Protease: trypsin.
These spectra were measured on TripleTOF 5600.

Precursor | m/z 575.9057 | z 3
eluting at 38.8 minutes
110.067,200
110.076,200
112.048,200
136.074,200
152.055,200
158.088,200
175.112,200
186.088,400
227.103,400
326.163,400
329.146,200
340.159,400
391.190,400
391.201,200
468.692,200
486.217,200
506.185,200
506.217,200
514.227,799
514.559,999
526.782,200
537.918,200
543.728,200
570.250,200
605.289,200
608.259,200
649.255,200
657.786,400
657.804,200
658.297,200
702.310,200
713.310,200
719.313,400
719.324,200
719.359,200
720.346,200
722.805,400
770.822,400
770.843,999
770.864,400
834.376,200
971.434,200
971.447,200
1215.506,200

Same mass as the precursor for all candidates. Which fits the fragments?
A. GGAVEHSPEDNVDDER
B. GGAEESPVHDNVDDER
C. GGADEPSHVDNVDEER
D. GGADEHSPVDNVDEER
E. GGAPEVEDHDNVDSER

GGAPEVEDHDNVDSER, candidate E.

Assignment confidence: 0.90
What each peak is:
y3: 391.190
y4: 506.217
y5: 605.289
y6: 719.324
y8: 971.434
y8++: 486.217
y9++: 543.728
y10: 1215.506
y10++: 608.259
y11++: 657.786
y13++: 770.822
y13+++: 514.227
b3: 186.088
y6-NH3: 702.310
y12-H2O++: 713.310
precursor-NH3+++: 570.250
internal-DNV: 329.146
y13+++ isotope: 514.559